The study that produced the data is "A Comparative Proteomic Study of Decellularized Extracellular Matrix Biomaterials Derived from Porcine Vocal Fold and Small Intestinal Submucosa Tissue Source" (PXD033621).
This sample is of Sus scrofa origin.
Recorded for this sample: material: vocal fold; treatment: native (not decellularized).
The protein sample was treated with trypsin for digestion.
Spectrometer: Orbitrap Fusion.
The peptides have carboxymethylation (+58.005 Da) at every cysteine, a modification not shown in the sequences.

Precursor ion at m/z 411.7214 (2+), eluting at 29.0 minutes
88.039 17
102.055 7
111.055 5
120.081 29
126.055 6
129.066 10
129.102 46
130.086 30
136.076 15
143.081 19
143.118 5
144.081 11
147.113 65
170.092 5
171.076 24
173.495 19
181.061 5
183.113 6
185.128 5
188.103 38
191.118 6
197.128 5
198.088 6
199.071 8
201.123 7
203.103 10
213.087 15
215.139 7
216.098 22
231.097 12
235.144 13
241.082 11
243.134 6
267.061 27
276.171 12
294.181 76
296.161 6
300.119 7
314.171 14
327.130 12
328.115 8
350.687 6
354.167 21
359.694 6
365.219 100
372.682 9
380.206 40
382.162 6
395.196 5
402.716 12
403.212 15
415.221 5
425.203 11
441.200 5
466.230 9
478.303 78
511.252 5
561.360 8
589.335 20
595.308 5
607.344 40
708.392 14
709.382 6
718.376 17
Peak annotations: y1 +K 147.113, y2 +F 294.181, y3 +A 365.219, y4 +I 478.303, y5 +E 607.344, y6 +T 708.392, b2 +NT 216.098, y1-H2O 129.102, y1-NH3 130.086, y2-H2O 276.171, y5-H2O 589.335, b2-H2O 198.088, b2-NH3 199.071, b3-H2O 327.130, b3-NH3 328.115, b4-NH3 441.200, b5-H2O 511.252, a2 188.103, p-H2O²⁺ 402.716, p-NH3²⁺ 403.212, IA internal 185.128, TE-CO internal 203.103, TE-H2O internal 213.087, EI-CO internal 215.139, TE internal 231.097, EI internal 243.134, EIA-H2O internal 296.161, EIA internal 314.171, TEIA internal 415.221, E immonium 102.055, F immonium 120.081
Suggested sequence: NTEIAFK
Est. probability: 99%
Mods: none
Monoisotopic mass: 821.4283 Da
Mass error: -0.1 ppm
Share of listed intensity explained: 66%
Cleavages seen: 6 of 6
Precursor neutral mass: 821.428 Da
Order not fixed by the main ion series: none